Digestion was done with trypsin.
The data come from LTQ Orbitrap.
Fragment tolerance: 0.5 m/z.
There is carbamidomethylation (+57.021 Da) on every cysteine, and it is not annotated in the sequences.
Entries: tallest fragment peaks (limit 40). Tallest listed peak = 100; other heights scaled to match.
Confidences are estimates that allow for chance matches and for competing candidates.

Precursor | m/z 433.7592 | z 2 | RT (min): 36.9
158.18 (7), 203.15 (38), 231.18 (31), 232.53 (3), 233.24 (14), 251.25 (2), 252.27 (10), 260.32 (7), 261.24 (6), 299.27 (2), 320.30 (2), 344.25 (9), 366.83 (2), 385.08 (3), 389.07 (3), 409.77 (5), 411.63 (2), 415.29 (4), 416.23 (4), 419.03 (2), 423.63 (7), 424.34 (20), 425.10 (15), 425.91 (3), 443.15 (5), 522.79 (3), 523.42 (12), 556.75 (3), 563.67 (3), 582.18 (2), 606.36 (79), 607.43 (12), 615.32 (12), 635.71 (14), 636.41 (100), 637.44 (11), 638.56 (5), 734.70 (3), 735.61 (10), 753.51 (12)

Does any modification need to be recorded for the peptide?
Yes, as follows: a heavy SILAC label on K8.

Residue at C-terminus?
K (lysine).

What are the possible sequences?
* MVLVGDVK[Label:13C(6)]	0.99

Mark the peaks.
* 203.15 = a2
* 231.18 = b2
* 252.27 = y2
* 344.25 = b3
* 415.29 = a4
* 424.34 = y4
* 523.42 = y5
* 615.32 = b6
* 636.41 = y6
* 637.44 = y6+i
* 735.61 = y7

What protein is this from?
Ribose-phosphate pyrophosphokinase 1 (Prps1, Q9D7G0), residues 205 to 212 (other genes whose proteins hold it: 3).

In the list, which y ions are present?
y2, y4, y5, y6 and y7.

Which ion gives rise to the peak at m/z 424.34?
For m/z 424.34, the assignment is y4: the last 4 residues (GDVK), charge 1+.

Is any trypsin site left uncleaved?
Count: 0.